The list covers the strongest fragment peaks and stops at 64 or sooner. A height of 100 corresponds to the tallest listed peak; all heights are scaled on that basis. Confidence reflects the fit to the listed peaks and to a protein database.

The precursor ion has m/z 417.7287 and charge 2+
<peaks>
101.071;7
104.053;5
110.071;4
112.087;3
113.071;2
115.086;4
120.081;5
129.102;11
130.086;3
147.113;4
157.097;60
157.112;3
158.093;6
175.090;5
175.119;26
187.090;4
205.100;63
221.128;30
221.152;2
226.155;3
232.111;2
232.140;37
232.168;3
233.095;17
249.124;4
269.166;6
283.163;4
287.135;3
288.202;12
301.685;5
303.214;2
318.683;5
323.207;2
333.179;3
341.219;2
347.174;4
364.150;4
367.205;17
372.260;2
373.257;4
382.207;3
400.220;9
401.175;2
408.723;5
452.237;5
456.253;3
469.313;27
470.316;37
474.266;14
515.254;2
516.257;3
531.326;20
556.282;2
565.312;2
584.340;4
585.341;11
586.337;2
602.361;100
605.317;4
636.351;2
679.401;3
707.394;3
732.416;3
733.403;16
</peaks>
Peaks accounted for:
147.11 y1 +K
303.21 y2 +R
531.33 y4 +DI
602.36 y5 +A
301.69 y5(2+)
733.40 y6 +M
367.21 y6(2+)
233.10 b2 +TM
129.10 y1-H2O
130.09 y1-NH3
585.34 y5-NH3
205.10 a2
408.72 precursor-H2O(2+)
456.25 ADIR internal
104.05 M immonium
112.09 R-NH3 immonium
Rank 1: TMADIRK (near certain, 98%)
PTMs: none | Calculated mass: 833.4429 Da | Error: -0.1 ppm | Intensity explained: 42% | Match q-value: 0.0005 | Observed mass: 833.443 Da | Residues the ladder does not order: D4-I5
Probably co-isolated: TFDPPKK (2+), giving b2 249.12, b3 364.15, y3 372.26, y4 469.31, y5 584.34

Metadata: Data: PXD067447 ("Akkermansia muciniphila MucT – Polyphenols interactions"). The sample was sourced from Akkermansia muciniphila ATCC BAA-835. Recorded for this sample: strain: MucT (ATCC BAA-835); material: cells; medium: basal medium; treatment: vehicle control; time: 21 h. Protease: trypsin. The measurements used Orbitrap Exploris 480 as the mass spectrometer and HCD for fragmentation.